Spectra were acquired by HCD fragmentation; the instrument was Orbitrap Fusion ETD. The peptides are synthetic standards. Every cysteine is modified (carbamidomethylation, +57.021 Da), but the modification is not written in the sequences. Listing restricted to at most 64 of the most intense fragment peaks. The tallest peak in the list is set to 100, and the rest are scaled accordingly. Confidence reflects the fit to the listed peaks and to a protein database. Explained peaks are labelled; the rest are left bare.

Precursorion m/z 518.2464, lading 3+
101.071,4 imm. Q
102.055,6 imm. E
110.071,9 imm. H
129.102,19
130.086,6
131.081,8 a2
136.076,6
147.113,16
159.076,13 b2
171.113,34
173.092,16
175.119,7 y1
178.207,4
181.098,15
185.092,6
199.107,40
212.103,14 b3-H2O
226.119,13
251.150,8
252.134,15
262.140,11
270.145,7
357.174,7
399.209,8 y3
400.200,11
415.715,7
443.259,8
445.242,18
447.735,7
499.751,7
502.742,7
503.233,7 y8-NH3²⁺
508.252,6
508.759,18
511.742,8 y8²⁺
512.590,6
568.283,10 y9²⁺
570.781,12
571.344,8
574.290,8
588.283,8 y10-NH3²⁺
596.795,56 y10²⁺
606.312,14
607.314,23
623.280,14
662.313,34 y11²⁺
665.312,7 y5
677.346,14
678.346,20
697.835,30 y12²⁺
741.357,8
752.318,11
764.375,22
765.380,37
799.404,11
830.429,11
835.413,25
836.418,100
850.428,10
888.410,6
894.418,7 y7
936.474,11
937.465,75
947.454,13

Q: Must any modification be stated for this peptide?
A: No modifications to list.

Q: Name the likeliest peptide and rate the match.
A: ASAMGLQQTHEHSR [confident, 99%]

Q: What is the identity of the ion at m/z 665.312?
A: m/z 665.312 corresponds to y5, i.e. the last 5 residues (HEHSR), charge 1+.